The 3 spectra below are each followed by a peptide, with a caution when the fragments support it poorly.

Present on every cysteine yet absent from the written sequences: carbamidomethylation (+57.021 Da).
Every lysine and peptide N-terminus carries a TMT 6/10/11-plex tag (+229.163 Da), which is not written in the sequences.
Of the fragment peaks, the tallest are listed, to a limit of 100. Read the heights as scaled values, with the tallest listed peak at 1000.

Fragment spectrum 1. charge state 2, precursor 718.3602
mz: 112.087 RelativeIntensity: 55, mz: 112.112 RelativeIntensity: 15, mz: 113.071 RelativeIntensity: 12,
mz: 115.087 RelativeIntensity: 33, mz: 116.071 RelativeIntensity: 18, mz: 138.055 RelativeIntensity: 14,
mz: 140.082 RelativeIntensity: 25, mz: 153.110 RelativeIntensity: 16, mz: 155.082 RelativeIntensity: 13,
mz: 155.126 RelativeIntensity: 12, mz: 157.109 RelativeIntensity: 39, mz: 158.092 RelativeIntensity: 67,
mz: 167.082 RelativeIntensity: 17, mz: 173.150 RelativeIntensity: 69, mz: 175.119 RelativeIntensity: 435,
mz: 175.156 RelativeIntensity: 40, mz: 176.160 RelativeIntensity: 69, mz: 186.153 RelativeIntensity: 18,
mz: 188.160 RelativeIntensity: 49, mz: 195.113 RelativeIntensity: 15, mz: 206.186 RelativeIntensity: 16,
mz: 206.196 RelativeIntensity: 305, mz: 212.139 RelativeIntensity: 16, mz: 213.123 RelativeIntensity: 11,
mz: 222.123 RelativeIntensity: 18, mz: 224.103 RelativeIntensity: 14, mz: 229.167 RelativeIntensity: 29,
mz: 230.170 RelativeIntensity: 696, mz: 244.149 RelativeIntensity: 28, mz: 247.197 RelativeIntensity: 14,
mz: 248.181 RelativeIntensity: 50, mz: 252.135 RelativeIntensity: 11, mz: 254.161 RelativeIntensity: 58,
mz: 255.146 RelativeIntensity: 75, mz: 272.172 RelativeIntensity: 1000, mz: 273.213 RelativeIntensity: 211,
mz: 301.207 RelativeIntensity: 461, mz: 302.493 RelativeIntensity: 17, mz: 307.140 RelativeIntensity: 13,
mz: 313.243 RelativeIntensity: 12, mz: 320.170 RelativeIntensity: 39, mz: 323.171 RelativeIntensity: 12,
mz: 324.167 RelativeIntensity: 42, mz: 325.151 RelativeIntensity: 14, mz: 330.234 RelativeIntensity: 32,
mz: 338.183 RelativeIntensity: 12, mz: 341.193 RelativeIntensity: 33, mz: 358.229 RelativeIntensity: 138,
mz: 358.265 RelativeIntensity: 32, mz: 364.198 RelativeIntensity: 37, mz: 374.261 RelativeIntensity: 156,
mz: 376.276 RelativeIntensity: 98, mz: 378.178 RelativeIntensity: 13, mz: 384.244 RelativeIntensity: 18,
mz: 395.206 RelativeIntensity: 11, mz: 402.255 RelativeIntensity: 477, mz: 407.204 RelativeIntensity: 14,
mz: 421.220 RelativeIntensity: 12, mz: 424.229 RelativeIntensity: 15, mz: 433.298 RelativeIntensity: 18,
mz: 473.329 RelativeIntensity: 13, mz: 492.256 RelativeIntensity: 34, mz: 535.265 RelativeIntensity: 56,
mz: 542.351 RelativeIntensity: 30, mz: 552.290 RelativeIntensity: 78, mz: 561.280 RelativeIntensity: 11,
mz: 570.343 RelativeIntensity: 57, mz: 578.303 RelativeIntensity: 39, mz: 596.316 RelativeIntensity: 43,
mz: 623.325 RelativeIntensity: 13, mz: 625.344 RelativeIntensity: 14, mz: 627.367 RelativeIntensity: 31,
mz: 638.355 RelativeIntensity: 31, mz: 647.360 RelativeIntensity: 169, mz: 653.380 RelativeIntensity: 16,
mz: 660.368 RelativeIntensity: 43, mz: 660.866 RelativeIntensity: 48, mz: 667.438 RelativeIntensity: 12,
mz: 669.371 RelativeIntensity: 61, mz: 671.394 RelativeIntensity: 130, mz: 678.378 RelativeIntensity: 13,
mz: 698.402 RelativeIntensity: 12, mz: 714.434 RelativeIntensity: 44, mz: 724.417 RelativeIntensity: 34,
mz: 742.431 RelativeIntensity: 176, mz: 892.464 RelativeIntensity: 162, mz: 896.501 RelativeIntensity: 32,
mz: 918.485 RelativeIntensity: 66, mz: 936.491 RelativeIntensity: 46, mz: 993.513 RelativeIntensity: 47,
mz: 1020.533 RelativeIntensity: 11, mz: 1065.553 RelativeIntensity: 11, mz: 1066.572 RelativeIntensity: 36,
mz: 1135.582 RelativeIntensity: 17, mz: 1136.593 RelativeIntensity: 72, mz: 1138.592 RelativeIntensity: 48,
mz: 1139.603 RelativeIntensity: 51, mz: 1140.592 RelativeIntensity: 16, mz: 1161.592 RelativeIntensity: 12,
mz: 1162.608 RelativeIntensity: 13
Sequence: ATPATAPGTS(ph)PR
Match confidence: 98%
Mods: phosphorylation on S10
Calculated monoisotopic mass: 1434.7071 Da
Share of listed intensity explained: 63%
Bond coverage: 8 of 11
Fragment matches: 272.172: y2+; 230.170: tag ion; 402.255: b2+; 301.207: b1+; 175.119: y1+; 273.213: a1+; 742.431: b6+; 374.261: a2+; 671.394: b5+; 255.146: y2-NH3+; 158.092: y1-NH3+; 669.371: parent-H3PO4++; 254.161: y2-H2O+; 570.343: b4+; 112.087: imm(R-NH3); 936.491: y10-H3PO4+; 714.434: a6+; 596.316: y6-H3PO4+; 157.109: y1-H2O+; 1066.572: b10-H3PO4+; 724.417: b6-H2O+; 341.193: y3-H3PO4+; 896.501: b8+; 542.351: a4+; 384.244: b2-H2O+; 653.380: b5-H2O+; 155.082: PG internal

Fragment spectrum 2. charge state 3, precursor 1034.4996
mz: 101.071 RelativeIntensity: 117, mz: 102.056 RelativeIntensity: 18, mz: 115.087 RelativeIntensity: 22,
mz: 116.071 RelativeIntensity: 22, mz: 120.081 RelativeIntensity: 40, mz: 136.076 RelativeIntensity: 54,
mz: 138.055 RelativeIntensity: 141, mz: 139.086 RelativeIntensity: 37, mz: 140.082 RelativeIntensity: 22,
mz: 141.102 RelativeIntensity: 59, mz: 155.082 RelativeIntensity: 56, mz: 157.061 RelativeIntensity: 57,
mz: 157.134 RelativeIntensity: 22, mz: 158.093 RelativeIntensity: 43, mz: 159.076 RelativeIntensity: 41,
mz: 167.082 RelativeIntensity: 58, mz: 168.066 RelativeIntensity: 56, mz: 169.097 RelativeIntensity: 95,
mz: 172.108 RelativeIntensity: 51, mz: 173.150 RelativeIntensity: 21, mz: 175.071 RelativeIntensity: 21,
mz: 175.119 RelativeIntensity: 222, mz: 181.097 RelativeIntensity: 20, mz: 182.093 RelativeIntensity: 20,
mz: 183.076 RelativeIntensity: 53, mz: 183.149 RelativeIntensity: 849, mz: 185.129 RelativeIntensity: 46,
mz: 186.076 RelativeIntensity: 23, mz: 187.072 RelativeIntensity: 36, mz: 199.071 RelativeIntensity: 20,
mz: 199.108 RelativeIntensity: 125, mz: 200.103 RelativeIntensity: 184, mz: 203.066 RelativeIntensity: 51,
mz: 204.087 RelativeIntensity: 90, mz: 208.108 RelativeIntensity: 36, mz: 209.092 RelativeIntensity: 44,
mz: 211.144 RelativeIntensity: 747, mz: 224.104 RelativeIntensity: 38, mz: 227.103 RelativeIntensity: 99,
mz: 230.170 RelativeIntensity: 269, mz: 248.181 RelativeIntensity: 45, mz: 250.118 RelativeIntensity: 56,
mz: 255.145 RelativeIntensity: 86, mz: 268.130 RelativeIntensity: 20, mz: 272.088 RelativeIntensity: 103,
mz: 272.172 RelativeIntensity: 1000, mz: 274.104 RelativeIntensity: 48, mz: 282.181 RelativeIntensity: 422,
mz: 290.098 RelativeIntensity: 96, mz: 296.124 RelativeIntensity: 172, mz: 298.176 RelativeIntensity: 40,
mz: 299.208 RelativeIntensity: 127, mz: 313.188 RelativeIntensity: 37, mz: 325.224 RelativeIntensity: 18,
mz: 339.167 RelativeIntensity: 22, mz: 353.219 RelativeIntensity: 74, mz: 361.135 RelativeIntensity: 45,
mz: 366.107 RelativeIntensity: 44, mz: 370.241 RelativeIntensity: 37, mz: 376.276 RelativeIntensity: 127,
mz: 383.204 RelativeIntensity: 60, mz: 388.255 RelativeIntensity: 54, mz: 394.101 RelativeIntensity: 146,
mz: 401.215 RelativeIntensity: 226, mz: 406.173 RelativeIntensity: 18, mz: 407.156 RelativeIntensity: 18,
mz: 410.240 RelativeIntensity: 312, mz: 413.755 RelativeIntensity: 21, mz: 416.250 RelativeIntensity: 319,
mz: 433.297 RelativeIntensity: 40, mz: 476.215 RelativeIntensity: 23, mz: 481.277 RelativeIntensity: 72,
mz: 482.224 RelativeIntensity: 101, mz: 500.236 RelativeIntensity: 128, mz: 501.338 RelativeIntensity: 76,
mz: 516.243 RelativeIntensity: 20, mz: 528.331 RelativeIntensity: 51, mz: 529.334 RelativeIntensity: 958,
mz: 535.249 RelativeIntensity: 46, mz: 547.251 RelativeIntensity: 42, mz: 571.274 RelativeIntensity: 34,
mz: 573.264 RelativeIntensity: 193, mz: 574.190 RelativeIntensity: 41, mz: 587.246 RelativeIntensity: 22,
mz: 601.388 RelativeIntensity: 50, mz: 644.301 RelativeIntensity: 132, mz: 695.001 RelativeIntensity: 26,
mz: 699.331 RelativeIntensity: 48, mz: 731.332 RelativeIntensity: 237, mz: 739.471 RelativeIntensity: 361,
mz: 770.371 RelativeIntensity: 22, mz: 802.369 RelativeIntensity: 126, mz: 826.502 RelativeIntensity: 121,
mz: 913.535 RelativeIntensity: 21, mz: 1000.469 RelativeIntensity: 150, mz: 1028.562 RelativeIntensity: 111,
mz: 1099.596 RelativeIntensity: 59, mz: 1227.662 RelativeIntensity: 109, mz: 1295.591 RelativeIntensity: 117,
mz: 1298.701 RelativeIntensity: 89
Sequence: WIPLSSDAQAPLAQPES(ph)PTASAGDEPR isolated at M+1
Match confidence: 99%
Mods: phosphorylation on S17
Calculated monoisotopic mass: 3099.4753 Da
Share of listed intensity explained: 82%
Bond coverage: 18 of 26
Fragment matches: 272.172: y2+; 529.334: b2+; 183.149: IP-CO internal; 211.144: IP internal; 282.181: APL internal; 739.471: b4+; 416.250: b1+; 410.240: QAPL internal; 230.170: tag ion; 731.332: y7+; 401.215: y3+; 175.119: y1+; 573.264: y5+; 200.103: AQ internal; 1000.469: y10+; 394.101: PES(ph) internal; 644.301: y6+; 500.236: PLSSD internal; 802.369: y8+; 199.108: PT internal; 826.502: b5+; 101.071: imm(Q); 1295.591: y13-H3PO4+; 1028.562: b7+; 1227.662: b9+; 272.088: SSD-H2O internal; 227.103: PE internal; 290.098: SSD internal; 169.097: AP internal; 1298.701: b10+; 255.145: y2-NH3+; 501.338: a2+; 353.219: APLA internal; 383.204: y3-H2O+; 1099.596: b8+; 141.102: AP-CO internal; 157.061: SS-H2O internal; 388.255: a1+; 172.108: AQ-CO internal; 203.066: SD internal; 274.104: SDA internal; 185.129: LA internal; 535.249: y11-H3PO4++; 361.135: SSDA internal; 366.107: S(ph)PT internal; 209.092: PE-H2O internal; 158.093: y1-NH3+; 159.076: AS internal; 298.176: PLS internal; 313.188: LAQ internal; 187.072: DA internal; 571.274: PLSSDA internal; 157.134: LA-CO internal; 913.535: b6+; 175.071: SS internal; 181.097: PT-H2O internal; 516.243: y4+; 102.056: imm(E)

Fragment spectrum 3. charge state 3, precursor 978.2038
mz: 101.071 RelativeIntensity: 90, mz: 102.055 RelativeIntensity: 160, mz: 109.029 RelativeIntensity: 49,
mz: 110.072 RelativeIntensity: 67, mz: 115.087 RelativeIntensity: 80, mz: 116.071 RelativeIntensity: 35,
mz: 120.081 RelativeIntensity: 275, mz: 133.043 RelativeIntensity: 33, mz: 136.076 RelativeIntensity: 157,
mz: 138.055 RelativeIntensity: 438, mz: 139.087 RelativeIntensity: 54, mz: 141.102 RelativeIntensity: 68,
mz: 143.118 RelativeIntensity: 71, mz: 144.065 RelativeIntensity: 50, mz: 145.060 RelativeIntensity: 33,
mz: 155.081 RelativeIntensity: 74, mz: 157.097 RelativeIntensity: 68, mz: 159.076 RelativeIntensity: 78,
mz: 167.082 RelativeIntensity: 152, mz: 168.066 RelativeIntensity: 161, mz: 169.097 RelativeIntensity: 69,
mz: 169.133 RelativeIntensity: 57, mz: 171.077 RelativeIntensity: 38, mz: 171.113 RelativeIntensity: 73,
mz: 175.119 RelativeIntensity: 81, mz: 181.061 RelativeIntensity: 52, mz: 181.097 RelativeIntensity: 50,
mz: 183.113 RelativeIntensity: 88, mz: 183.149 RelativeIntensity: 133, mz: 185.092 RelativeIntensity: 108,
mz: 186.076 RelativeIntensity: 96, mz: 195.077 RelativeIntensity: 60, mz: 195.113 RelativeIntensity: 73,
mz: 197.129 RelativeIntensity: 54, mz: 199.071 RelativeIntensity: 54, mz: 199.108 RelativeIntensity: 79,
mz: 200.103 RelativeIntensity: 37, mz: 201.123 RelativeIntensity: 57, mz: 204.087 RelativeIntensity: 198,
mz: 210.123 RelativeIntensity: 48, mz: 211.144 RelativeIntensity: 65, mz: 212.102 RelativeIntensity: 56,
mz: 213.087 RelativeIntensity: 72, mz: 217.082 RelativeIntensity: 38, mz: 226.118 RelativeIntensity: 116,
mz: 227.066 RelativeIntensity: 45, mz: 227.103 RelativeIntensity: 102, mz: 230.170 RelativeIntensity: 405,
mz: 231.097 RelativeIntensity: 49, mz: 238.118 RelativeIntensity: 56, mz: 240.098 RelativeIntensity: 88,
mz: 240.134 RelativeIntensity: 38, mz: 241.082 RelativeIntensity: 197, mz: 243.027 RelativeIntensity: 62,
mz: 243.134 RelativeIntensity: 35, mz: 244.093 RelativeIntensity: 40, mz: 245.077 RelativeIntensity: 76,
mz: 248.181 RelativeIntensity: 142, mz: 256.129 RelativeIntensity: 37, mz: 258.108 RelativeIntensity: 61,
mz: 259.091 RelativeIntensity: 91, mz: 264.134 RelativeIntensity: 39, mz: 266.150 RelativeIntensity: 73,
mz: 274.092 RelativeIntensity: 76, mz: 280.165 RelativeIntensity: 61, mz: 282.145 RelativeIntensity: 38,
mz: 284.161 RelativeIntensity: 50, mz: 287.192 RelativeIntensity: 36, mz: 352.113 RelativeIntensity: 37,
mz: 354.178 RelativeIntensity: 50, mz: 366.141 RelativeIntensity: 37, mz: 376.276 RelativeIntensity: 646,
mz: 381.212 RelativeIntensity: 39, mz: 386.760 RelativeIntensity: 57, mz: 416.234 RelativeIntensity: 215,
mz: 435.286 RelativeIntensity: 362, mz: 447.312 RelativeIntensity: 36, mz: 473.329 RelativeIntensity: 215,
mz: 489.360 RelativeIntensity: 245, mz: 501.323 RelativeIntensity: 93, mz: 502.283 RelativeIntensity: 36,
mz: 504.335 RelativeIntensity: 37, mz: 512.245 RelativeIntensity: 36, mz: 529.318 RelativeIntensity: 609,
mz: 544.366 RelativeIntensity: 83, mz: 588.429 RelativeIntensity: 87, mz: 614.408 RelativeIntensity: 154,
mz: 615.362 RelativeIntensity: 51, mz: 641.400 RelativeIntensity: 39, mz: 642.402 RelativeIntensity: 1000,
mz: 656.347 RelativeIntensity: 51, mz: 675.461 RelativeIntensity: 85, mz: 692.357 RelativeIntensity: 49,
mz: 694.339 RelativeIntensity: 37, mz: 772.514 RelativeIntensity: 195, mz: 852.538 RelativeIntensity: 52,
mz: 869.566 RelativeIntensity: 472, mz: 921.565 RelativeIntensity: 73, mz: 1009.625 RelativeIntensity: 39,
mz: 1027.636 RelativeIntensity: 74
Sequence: no reliable match

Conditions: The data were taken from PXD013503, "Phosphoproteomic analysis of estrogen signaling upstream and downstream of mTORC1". Source species: Homo sapiens. Acquired on Q Exactive.